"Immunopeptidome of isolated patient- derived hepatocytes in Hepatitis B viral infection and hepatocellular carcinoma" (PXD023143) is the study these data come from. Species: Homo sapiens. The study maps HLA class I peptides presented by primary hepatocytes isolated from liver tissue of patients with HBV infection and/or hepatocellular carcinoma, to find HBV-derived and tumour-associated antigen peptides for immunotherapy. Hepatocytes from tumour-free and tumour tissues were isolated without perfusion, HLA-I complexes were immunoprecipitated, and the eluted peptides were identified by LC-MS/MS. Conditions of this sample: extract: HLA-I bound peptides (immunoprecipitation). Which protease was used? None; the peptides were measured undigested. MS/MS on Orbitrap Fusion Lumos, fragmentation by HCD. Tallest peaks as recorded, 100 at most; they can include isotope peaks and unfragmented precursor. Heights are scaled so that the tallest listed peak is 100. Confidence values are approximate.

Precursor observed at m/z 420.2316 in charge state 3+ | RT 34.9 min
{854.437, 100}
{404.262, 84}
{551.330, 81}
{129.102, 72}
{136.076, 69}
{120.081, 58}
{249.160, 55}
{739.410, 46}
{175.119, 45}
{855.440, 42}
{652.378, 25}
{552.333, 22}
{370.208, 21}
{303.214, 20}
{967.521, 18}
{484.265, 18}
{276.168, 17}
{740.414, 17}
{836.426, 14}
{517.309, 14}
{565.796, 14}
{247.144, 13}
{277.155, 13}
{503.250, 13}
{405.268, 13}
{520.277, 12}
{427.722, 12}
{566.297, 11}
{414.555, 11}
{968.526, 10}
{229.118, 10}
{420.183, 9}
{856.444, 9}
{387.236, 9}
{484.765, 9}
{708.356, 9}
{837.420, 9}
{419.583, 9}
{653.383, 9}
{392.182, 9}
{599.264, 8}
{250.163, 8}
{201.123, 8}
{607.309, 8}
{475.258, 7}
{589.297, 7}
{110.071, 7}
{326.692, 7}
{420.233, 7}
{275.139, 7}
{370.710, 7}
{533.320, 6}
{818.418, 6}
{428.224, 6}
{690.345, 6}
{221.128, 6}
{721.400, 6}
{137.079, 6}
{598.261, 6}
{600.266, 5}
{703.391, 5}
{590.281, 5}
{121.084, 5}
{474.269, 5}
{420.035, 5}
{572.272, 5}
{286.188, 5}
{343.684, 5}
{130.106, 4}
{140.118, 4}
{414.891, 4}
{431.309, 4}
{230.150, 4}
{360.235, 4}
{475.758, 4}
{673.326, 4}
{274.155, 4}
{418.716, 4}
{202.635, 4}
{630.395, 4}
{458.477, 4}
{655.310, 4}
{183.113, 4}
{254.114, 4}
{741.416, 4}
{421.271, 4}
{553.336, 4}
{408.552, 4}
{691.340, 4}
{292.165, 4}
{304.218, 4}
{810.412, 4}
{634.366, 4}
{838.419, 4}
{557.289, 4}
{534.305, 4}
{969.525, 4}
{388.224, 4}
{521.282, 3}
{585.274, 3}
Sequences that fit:
- KYLDSTFTKR | 99%
Chemical formula: C57H91N15O17 | Calculated mass: 1257.6717 Da | Matched intensity: 81% | From protein: Coagulation factor V (F5, P12259) | Location: 1622-1631 | Taxon: Homo sapiens | Residues whose order the peaks leave open: none
What each peak is:
- 120.081: immonium F
- 121.084: immonium F 13C
- 136.076: immonium Y
- 137.079: immonium Y 13C
- 175.119: y1
- 201.123: internal-LD-CO
- 202.635: y3(2+)
- 229.118: internal-LD
- 230.150: internal-TK
- 249.160: internal-YL-CO
- 250.163: internal-YL-CO 13C
- 274.155: b2-H2O
- 275.139: b2-NH3
- 276.168: y4(2+)
- 277.155: internal-YL
- 286.188: y2-NH3
- 292.165: b2
- 303.214: y2
- 304.218: y2 13C
- 326.692: y5(2+)
- 370.208: y6(2+)
- 370.710: y6(2+) 13C
- 387.236: b3-H2O
- 388.224: b3-NH3
- 392.182: internal-YLD
- 404.262: y3
- 405.268: y3 13C
- 414.555: parent-NH3(3+)
- 414.891: parent-NH3(3+) 13C
- 420.233: parent(3+)
- 427.722: y7(2+)
- 428.224: y7(2+) 13C
- 475.258: y8-H2O(2+)
- 475.758: y8-H2O(2+) 13C
- 484.265: y8(2+)
- 484.765: y8(2+) 13C
- 503.250: b4-NH3
- 520.277: b4
- 521.282: b4 13C
- 533.320: y4-H2O
- 534.305: y4-NH3
- 551.330: y4
- 552.333: y4 13C
- 553.336: y4 13C2
- 565.796: y9(2+)
- 566.297: y9(2+) 13C
- 589.297: b5-H2O
- 590.281: b5-NH3
- 607.309: b5
- 634.366: y5-H2O
- 652.378: y5
- 653.383: y5 13C
- 690.345: b6-H2O
- 708.356: b6
- 721.400: y6-H2O
- 739.410: y6
- 740.414: y6 13C
- 741.416: y6 13C2
- 836.426: y7-H2O
- 854.437: y7
- 855.440: y7 13C
- 856.444: y7 13C2
- 967.521: y8
- 968.526: y8 13C
- 969.525: y8 13C2